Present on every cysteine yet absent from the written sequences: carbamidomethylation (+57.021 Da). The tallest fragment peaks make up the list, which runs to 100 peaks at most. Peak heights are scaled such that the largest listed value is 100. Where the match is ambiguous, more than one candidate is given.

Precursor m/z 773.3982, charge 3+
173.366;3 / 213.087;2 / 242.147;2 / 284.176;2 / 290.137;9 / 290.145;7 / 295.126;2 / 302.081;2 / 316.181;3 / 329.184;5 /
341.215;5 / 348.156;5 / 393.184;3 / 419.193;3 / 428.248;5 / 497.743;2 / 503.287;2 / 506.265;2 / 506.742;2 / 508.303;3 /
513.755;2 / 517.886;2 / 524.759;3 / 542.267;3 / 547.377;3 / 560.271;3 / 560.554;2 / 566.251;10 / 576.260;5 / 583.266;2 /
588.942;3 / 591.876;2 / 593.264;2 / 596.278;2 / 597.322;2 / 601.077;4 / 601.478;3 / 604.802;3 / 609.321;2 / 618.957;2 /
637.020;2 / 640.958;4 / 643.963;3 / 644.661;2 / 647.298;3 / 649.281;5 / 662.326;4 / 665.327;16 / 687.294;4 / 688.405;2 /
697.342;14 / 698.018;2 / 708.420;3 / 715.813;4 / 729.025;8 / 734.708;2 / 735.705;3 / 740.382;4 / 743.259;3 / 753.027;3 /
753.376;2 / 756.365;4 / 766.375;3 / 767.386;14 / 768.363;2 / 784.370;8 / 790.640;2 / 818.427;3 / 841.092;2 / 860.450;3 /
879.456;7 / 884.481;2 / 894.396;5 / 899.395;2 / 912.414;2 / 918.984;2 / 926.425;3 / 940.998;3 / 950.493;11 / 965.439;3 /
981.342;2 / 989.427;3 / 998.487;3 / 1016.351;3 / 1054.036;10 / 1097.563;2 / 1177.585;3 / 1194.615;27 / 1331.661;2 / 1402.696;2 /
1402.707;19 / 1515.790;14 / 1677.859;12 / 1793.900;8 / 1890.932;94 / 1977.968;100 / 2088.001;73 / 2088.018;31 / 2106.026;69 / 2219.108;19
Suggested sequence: VLQSPDYLAHPFALTVFEDR
Confidence: very high
Lower-ranked matches: n/a
Modified residues: none
Monoisotopic mass: 2317.1743 Da
Precursor error: -0.7 ppm
Bonds covered: 17 of 19
Ion assignments: 213.087 is internal PD, 242.147 is internal LQ, 290.145 is y2, 329.184 is internal LQS, 341.215 is b3, 419.193 is y3, 428.248 is b4, 560.271 is internal PDYLA, 566.251 is y4, 665.327 is y5, 766.375 is y6, 767.386 is precursor-18(3+), 818.427 is b15-18(2+), 879.456 is y7, 950.493 is y8, 1097.563 is y9, 1177.585 is y10-17, 1194.615 is y10, 1331.661 is y11, 1402.707 is y12, 1515.790 is y13, 1793.900 is y15, 1890.932 is y16, 1977.968 is y17, 2088.018 is y18-18, 2106.026 is y18, 2219.108 is y19

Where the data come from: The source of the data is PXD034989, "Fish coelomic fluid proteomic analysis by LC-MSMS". Enzymatic digestion was performed using trypsin. Acquisition was done on timsTOF Pro.